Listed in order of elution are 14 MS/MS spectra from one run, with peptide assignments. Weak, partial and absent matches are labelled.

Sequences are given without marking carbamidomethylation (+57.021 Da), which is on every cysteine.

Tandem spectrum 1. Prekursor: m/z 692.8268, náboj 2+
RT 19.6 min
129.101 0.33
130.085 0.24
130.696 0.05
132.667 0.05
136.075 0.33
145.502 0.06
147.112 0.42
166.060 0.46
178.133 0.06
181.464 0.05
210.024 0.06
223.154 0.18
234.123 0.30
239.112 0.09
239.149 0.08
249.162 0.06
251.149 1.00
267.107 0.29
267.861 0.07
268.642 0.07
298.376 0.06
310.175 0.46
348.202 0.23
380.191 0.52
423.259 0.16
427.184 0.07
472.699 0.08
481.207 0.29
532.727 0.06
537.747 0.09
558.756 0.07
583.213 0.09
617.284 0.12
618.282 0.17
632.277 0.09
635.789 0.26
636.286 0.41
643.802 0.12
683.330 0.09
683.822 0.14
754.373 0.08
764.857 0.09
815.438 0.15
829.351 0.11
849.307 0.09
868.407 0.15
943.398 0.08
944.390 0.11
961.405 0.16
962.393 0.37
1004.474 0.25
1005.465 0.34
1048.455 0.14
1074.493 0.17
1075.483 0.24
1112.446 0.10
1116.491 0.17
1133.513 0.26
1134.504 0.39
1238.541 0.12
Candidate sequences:
* IHEHDNTN(+0.98)LYK (0.95)
Monoisotopic mass: 1383.6419 Da
Error: -2.1 ppm
Matched intensity: 60%
Protein: Transcription termination/antitermination protein NusA (nusA, A5FJF8)
Position in protein: 121-131
Organism: Flavobacterium johnsoniae
Fragment ions: 129.101 [y1-H2O], 130.085 [y1-NH3], 136.075 [imm(Y)], 147.112 [y1], 223.154 [a2], 239.112 [internal HE-CO], 251.149 [b2], 267.107 [internal HE], 310.175 [y2], 380.191 [b3], 423.259 [y3], 472.699 [b8-H2O 2+], 558.756 [y9-H2O 2+], 632.277 [b5], 636.286 [y10 2+], 683.822 [p-H2O 2+], 829.351 [b7-H2O], 868.407 [y7], 944.390 [b8-H2O], 962.393 [b8], 1005.465 [y8], 1075.483 [b9], 1116.491 [y9-H2O], 1134.504 [y9], 1238.541 [b10]

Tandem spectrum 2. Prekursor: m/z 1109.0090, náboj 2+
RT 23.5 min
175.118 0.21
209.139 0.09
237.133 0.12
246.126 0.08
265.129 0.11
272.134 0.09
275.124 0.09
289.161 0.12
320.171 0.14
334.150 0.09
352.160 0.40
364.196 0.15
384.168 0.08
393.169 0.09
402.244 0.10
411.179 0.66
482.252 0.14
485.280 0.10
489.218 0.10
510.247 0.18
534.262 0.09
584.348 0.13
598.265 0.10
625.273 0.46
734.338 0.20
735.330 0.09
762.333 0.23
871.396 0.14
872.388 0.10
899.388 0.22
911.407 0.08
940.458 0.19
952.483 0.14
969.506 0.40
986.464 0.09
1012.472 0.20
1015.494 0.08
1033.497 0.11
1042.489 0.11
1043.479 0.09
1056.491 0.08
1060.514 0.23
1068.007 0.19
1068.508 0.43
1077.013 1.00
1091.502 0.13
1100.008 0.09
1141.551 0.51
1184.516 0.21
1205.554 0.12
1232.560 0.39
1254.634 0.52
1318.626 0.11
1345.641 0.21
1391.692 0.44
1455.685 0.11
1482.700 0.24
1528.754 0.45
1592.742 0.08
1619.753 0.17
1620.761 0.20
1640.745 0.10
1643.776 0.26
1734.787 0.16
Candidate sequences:
* (+43.01)-MVHVDHHLGDQQEVM(+15.99)LNR (0.75)
* something else (0.25)
Fragment ions: 175.118 [y1], 246.126 [a2], 272.134 [y2-NH3], 289.161 [y2], 352.160 [internal HVD], 393.169 [b3-H2O], 402.244 [y3], 411.179 [b3], 482.252 [a4], 485.280 [y4-CH4SO], 489.218 [internal HVDH], 510.247 [b4], 584.348 [y5-CH4SO], 625.273 [b5], 734.338 [a6], 762.333 [b6], 871.396 [a7], 899.388 [b7], 969.506 [y8-CH4SO], 1012.472 [b8], 1015.494 [y8-H2O], 1033.497 [y8], 1077.013 [p-CH4SO 2+], 1100.008 [p-H2O 2+], 1141.551 [y10-CH4SO], 1184.516 [b10], 1205.554 [y10], 1254.634 [y11-CH4SO], 1318.626 [y11], 1391.692 [y12-CH4SO], 1455.685 [y12], 1528.754 [y13-CH4SO], 1592.742 [y13], 1643.776 [y14-CH4SO]

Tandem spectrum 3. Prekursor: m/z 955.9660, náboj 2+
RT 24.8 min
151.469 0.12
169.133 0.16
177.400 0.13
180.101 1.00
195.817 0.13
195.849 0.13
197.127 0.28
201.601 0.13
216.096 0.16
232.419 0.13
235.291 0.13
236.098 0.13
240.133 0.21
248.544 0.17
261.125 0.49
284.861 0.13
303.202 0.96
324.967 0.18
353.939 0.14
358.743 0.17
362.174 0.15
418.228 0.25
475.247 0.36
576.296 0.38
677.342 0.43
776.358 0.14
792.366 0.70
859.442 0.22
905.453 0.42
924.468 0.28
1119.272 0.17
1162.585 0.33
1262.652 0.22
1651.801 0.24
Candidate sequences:
* IM(+15.99)TNSSVEKIDTTGN(+0.98)GVK (0.99)
Monoisotopic mass: 1909.9303 Da
Error: -6.7 ppm
Matched intensity: 52%
Protein: Dihydrolipoyl dehydrogenase (Fjoh_4676, A5FAU2)
Position in protein: 229-246
Organism: Flavobacterium johnsoniae
Fragment ions: 197.127 [b2-CH4SO], 216.096 [internal TN], 261.125 [b2], 303.202 [y3], 362.174 [b3], 418.228 [y4], 475.247 [y5], 576.296 [y6], 677.342 [y7], 792.366 [y8], 905.453 [y9], 1162.585 [y11]

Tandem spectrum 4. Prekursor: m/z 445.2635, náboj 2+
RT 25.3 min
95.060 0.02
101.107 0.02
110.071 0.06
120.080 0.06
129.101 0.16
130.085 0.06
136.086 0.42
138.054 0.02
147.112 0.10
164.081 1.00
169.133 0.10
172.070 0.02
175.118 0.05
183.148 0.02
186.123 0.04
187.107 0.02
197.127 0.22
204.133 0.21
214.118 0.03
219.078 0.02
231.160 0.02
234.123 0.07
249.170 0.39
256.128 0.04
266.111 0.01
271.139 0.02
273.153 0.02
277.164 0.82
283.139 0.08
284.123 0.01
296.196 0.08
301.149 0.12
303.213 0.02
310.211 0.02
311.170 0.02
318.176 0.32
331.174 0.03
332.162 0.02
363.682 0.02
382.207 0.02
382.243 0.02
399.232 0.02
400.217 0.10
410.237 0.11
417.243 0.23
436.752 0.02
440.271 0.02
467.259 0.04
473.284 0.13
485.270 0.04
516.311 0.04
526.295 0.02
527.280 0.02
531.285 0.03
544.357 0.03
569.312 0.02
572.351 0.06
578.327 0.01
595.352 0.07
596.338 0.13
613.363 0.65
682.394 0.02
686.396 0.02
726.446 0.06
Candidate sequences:
* (+26.02)-HLPVVNGK (0.90)
Monoisotopic mass: 888.5181 Da
Error: -6.4 ppm
Matched intensity: 87%
Protein: CBS domain containing protein (Fjoh_1068, A5FL09)
Position in protein: 38-45
Organism: Flavobacterium johnsoniae
Fragment ions: 101.107 [imm(K)], 110.071 [imm(H)], 129.101 [y1-H2O], 130.085 [y1-NH3], 136.086 [a1], 147.112 [y1], 164.081 [b1], 169.133 [internal PV-CO], 172.070 [internal NG], 186.123 [y2-H2O], 187.107 [y2-NH3], 197.127 [internal PV], 204.133 [y2], 214.118 [internal VN], 249.170 [a2], 271.139 [internal VNG], 277.164 [b2], 296.196 [internal PVV], 301.149 [y3-NH3], 310.211 [internal LPV], 318.176 [y3], 399.232 [y4-H2O], 400.217 [y4-NH3], 410.237 [internal PVVN], 417.243 [y4], 436.752 [p-NH3 2+], 467.259 [internal PVVNG], 473.284 [b4], 516.311 [y5], 544.357 [a5], 572.351 [b5], 596.338 [y6-NH3], 613.363 [y6], 686.396 [b6], 726.446 [y7]

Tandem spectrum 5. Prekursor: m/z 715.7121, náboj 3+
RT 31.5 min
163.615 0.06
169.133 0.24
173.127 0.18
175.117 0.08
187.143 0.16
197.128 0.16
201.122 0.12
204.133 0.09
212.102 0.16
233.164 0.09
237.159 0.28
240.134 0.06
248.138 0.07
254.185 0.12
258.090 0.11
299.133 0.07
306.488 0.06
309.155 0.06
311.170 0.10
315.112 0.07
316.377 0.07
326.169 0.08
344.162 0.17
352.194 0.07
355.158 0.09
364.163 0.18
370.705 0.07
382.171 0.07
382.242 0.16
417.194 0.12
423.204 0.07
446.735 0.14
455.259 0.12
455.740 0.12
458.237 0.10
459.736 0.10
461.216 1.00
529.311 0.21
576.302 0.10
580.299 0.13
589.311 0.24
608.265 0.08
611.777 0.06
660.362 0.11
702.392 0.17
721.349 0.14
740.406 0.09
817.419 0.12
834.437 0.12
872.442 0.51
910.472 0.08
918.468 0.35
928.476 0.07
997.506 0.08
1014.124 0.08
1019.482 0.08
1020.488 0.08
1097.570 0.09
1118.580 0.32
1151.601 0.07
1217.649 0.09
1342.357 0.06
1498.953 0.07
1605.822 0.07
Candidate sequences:
* (+26.02)-VKQFPNSTVSITDIKPCGK (0.90)
Monoisotopic mass: 2144.1300 Da
Error: -7.2 ppm
Matched intensity: 53%
Protein: Lipid/polyisoprenoid-binding YceI-like domain-containing protein (Fjoh_1778, A5FJ15)
Position in protein: 98-116
Organism: Flavobacterium johnsoniae
Fragment ions: 173.127 [internal TV-CO], 201.122 [internal TV], 204.133 [y2], 212.102 [internal PN], 237.159 [b2-NH3], 254.185 [b2], 258.090 [internal PC], 299.133 [internal PNS], 315.112 [internal PCG], 364.163 [y3], 370.705 [b6 2+], 382.242 [b3], 417.194 [internal SITD], 455.740 [b8-H2O 2+], 459.736 [y8 2+], 461.216 [y4], 529.311 [b4], 589.311 [y5], 702.392 [y6], 740.406 [b6], 817.419 [y7], 910.472 [b8-H2O], 918.468 [y8], 928.476 [b8], 1118.580 [y10], 1217.649 [y11]

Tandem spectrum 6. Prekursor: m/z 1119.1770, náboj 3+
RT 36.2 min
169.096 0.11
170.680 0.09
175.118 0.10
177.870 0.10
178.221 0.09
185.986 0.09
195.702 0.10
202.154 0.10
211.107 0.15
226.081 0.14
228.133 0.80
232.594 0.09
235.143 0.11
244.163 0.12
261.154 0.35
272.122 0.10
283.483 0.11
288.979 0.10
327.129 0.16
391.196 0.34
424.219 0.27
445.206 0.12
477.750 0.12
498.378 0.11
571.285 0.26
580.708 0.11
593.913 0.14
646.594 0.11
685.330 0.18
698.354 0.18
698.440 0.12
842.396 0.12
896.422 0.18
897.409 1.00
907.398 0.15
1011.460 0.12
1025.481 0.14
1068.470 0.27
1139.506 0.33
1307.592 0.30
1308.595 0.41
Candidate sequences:
* LNYVNQNYKDYSQFVGDPAAGNPN(+0.98)NFYGGK (0.70)
* LNYVNQNYKDYSQFVGDPAAGN(+0.98)PNNFYGGK (0.15)
* LNYVNQNYKDYSQFVGDPAAGNPNN(+0.98)FYGGK (0.05)
Positional isomers that this scan does not fully resolve.
Protein: Porin (Fjoh_1779, A5FJ03)
Position in protein: 442-471
Organism: Flavobacterium johnsoniae
Fragment ions, assuming the first: 169.096 [internal PA], 211.107 [b2-NH3], 228.133 [b2], 261.154 [y3], 272.122 [internal VGD], 327.129 [internal NPN(+0.98)], 391.196 [b3], 424.219 [y4], 571.285 [y5], 685.330 [y6], 897.409 [y8], 1068.470 [y10], 1139.506 [y11], 1307.592 [y13], 1308.595 [y13 isotope]

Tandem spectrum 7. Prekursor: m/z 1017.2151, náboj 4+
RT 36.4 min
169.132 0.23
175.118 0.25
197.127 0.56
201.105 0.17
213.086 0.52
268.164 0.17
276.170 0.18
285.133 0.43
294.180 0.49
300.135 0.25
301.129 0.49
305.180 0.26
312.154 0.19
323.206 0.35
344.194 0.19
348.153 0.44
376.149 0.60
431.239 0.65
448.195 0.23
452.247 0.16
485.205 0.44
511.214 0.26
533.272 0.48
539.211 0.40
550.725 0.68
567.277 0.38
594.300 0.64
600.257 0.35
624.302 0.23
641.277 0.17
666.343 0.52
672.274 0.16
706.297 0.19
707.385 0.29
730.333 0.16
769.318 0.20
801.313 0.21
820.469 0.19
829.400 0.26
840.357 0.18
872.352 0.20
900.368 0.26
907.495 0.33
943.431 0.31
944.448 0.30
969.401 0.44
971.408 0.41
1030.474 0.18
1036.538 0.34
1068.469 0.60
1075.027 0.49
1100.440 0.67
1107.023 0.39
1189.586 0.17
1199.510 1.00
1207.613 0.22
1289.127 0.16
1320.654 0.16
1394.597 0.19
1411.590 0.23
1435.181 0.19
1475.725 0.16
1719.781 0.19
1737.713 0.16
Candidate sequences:
* MPAGNEYHAEVPDYYLPPKEDVYNSM(+15.99)ESLIYHFK as its M+3 isotope (0.85)
* something else (0.15)
Monoisotopic mass: 4061.8492 Da
Matched intensity: 54%
Protein: NADH-quinone oxidoreductase subunit D (nuoD, A5FKI7)
Position in protein: 299-332
Organism: Flavobacterium johnsoniae
Fragment ions: 201.105 [a2], 276.170 [y2-H2O], 294.180 [y2], 300.135 [b3], 312.154 [internal VPD], 323.206 [internal PPK], 376.149 [internal PDY], 431.239 [y3], 448.195 [internal YHF], 452.247 [internal PPKE], 539.211 [internal PDYY], 550.725 [b10 2+], 567.277 [internal PPKED], 594.300 [y4], 600.257 [b11 2+], 666.343 [internal PPKEDV], 706.297 [b13 2+], 707.385 [y5], 820.469 [y6], 900.368 [b8], 907.495 [y7], 971.408 [b9], 1036.538 [y8], 1075.027 [y18-CH4SO 2+], 1100.440 [b10], 1107.023 [y18 2+], 1199.510 [b11], 1320.654 [y11-CH4SO], 1411.590 [b13], 1737.713 [b15]

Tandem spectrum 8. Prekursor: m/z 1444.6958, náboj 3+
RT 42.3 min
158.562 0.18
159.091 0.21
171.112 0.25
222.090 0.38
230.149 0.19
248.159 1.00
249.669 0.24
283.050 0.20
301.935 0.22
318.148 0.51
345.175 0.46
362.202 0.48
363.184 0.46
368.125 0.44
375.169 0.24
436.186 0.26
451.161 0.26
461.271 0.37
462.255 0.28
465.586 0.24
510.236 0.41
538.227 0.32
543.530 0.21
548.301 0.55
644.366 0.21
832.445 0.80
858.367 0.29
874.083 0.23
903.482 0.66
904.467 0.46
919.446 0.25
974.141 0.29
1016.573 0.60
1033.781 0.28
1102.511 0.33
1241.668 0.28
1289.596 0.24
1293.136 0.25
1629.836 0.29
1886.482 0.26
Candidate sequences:
* GIM(+15.99)GYTNWLNNWTEFKPNKVEYGEAN(+0.98)QILAGNISVNTK as its M+1 isotope (0.55)
* GIM(+15.99)GYTNWLNNWTEFKPNKVEYGEANQ(+0.98)ILAGNISVNTK as its M+1 isotope (0.20)
* something else (0.25)
Fragment ions, assuming the first: 159.091 [imm(W)], 171.112 [b2], 230.149 [y2-H2O], 248.159 [y2], 318.148 [b3], 345.175 [y3-NH3], 362.202 [y3], 368.125 [internal M(+15.99)GY], 375.169 [b4], 461.271 [y4], 510.236 [a5], 538.227 [b5], 548.301 [y5], 644.366 [y6-NH3], 832.445 [y8], 903.482 [y9], 1016.573 [y10], 1629.836 [y16]

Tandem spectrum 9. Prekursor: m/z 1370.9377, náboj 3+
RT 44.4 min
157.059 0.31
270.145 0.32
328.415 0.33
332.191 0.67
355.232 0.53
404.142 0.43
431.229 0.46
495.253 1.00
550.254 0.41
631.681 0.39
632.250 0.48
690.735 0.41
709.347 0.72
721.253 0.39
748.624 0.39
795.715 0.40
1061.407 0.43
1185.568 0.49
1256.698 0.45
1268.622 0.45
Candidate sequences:
* SDNSDLENWYGNSVFFNVYSQTDNKETFVDVYNAK as its M+1 isotope (0.30)
* SDNSDLENWYGNSVFFN(+0.98)VYSQTDNKETFVDVYNAK (0.10)
* SDNSDLENWYGN(+0.98)SVFFNVYSQTDNKETFVDVYNAK (0.10)
* SDNSDLENWYGNSVFFNVYSQTDN(+0.98)KETFVDVYNAK (0.10)
* something else (0.40)
Either deamidation, or the instrument picked a heavier isotope.
Fragment ions, assuming the first: 332.191 [y3], 404.142 [b4], 495.253 [y4], 632.250 [b6], 709.347 [y6], 1061.407 [b9], 1185.568 [y10]

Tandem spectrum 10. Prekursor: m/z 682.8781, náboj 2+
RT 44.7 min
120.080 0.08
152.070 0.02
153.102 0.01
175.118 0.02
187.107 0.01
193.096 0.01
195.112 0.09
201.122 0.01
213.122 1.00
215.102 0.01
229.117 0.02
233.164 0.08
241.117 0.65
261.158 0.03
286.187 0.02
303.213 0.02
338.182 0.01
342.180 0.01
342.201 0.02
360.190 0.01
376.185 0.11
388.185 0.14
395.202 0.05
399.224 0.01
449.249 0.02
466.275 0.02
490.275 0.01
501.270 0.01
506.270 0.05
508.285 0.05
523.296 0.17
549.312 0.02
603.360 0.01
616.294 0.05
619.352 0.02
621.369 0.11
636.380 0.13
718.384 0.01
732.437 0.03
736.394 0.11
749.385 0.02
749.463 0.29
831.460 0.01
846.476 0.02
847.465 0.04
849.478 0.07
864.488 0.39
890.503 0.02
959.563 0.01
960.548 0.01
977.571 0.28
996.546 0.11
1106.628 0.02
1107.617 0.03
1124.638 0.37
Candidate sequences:
* (+26.02)-DVFIDLLGYRK (0.85)
* something else (0.15)
Monoisotopic mass: 1363.7500 Da
Error: -6.1 ppm
Matched intensity: 84%
Protein: oxoglutarate dehydrogenase (succinyl-transferring) (kgd, A5FKI2)
Position in protein: 436-446
Organism: Flavobacterium johnsoniae
Fragment ions: 120.080 [imm(F)], 201.122 [internal ID-CO], 213.122 [a2], 229.117 [internal ID], 233.164 [internal FI-CO], 241.117 [b2], 261.158 [internal FI], 286.187 [y2-NH3], 303.213 [y2], 342.201 [internal IDL], 360.190 [a3], 376.185 [internal FID], 388.185 [b3], 399.224 [internal DLLG], 449.249 [y3-NH3], 466.275 [y3], 490.275 [internal LGYR], 501.270 [b4], 506.270 [y4-NH3], 523.296 [y4], 616.294 [b5], 619.352 [y5-NH3], 636.380 [y5], 732.437 [y6-NH3], 749.463 [y6], 846.476 [y7-H2O], 847.465 [y7-NH3], 864.488 [y7], 959.563 [y8-H2O], 960.548 [y8-NH3], 977.571 [y8], 1106.628 [y9-H2O], 1107.617 [y9-NH3], 1124.638 [y9]

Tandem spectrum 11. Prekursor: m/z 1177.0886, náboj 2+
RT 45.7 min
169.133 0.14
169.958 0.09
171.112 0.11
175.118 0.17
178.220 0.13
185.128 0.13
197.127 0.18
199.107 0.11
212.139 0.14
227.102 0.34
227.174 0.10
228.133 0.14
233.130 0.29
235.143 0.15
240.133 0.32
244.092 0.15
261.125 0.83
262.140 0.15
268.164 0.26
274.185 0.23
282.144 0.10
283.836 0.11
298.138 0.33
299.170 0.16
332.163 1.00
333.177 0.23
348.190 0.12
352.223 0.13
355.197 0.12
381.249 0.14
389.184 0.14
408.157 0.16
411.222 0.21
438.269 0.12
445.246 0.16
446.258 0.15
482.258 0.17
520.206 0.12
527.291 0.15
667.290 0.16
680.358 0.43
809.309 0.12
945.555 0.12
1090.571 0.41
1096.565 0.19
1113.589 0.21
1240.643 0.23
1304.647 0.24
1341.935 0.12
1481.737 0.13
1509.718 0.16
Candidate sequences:
* M(+15.99)LALQGITMDATPEAIAYLADK as its M+1 isotope (0.90)
Monoisotopic mass: 2351.1753 Da
Matched intensity: 50%
Protein: Chaperone protein ClpB (clpB, A5FED1)
Position in protein: 789-810
Organism: Flavobacterium johnsoniae
Fragment ions: 197.127 [b2-CH4SO], 233.130 [a2], 261.125 [b2], 262.140 [y2], 268.164 [b3-CH4SO], 298.138 [internal PEA], 299.170 [internal LQG], 332.163 [b3], 333.177 [y3], 348.190 [internal IAY], 381.249 [b4-CH4SO], 411.222 [internal PEAI], 445.246 [b4], 446.258 [y4], 482.258 [internal PEAIA], 680.358 [y6], 1090.571 [y10]

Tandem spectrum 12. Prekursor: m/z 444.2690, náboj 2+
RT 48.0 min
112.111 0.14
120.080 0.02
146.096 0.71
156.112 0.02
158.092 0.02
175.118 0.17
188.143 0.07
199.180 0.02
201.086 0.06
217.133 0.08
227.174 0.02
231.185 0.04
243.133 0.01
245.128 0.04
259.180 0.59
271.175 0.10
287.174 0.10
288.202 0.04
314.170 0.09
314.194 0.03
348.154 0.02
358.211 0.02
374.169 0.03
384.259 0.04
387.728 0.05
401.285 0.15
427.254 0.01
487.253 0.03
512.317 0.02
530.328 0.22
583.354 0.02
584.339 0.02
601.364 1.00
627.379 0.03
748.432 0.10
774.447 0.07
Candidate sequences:
* (+26.02)-IFAEIIR (0.80)
* something else (0.20)
Fragment ions: 112.111 [a1], 120.080 [imm(F)], 158.092 [y1-NH3], 175.118 [y1], 199.180 [internal II-CO], 201.086 [internal AE], 227.174 [internal II], 243.133 [internal EI], 259.180 [a2], 271.175 [y2-NH3], 287.174 [b2], 288.202 [y2], 314.170 [internal AEI], 348.154 [internal FAE], 358.211 [b3], 384.259 [y3-NH3], 401.285 [y3], 427.254 [internal AEII], 487.253 [b4], 512.317 [y4-H2O], 530.328 [y4], 583.354 [y5-H2O], 584.339 [y5-NH3], 601.364 [y5], 748.432 [y6]

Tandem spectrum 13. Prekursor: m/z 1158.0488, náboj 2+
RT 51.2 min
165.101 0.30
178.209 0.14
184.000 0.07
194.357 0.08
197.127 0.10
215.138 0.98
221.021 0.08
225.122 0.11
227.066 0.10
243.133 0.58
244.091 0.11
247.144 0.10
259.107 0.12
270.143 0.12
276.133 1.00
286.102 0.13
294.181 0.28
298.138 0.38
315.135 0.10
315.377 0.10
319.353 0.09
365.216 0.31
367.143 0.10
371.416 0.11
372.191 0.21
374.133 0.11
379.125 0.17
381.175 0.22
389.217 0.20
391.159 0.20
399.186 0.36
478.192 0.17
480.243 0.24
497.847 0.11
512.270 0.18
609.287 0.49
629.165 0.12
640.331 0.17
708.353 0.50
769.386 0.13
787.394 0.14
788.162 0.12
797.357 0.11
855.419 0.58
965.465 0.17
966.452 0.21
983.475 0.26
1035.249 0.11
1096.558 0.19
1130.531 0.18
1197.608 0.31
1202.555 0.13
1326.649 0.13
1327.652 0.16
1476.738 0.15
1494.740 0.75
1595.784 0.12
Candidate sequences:
* EIFQN(+0.98)STPAETIQFVEDAFK (0.75)
* EIFQ(+0.98)NSTPAETIQFVEDAFK (0.15)
Protein: Pantothenate synthetase (panC, A5FLR0)
Position in protein: 223-242
Organism: Flavobacterium johnsoniae
Fragment ions, assuming the first: 215.138 [a2], 225.122 [b2-H2O], 243.133 [b2], 244.091 [internal QN(+0.98)], 247.144 [internal FV], 270.143 [internal TPA], 276.133 [internal FQ], 294.181 [y2], 298.138 [internal PAE], 365.216 [y3], 372.191 [b3-H2O], 389.217 [internal IFQ], 391.159 [internal FQN(+0.98)], 399.186 [internal TPAE], 478.192 [internal FQN(+0.98)S], 480.243 [y4], 512.270 [internal PAETI], 609.287 [y5], 640.331 [internal PAETIQ], 708.353 [y6], 855.419 [y7], 965.465 [y8-H2O], 966.452 [y8-NH3], 983.475 [y8], 1096.558 [y9], 1197.608 [y10], 1326.649 [y11], 1327.652 [y11 isotope], 1476.738 [y13-H2O], 1494.740 [y13], 1595.784 [y14]

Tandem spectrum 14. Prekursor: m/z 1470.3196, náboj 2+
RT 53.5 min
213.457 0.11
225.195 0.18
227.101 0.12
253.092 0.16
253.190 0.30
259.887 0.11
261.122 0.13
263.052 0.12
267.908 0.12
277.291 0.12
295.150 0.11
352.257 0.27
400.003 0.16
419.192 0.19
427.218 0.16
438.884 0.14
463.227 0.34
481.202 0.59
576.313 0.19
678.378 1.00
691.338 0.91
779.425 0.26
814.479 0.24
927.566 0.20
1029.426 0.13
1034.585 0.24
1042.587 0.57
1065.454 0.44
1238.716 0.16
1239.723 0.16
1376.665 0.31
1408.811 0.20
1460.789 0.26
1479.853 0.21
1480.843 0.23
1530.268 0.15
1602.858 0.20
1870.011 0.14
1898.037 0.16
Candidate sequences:
* (+26.02)-LLVPIHDLDPVVAAPLTDAALTPYSAIK (0.25)
* something else (0.75)
Fragment ions: 225.195 [a2], 253.092 [internal HD], 253.190 [b2], 261.122 [internal PY], 352.257 [b3], 419.192 [internal PYSA], 427.218 [internal PLTD], 463.227 [internal PIHD], 481.202 [internal HDLD], 576.313 [internal PIHDL], 678.378 [y6], 691.338 [internal PIHDLD], 779.425 [y7], 814.479 [b7], 927.566 [b8], 1034.585 [y10], 1042.587 [b9], 1238.716 [b11], 1239.723 [b11 isotope], 1408.811 [b13], 1460.789 [y14], 1479.853 [b14], 1602.858 [y16], 1898.037 [y19]

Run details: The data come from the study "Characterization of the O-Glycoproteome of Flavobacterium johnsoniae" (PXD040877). The sample was obtained from Flavobacterium johnsoniae UW101. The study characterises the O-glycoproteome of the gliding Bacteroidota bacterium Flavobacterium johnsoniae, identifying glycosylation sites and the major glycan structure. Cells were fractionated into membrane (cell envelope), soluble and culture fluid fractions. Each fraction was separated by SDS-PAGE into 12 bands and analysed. Sample details: strain: UW101; material: soluble fraction; extract: SDS-PAGE gel bands, trypsin digest. enzyme=trypsin. MS used: Orbitrap Fusion Lumos.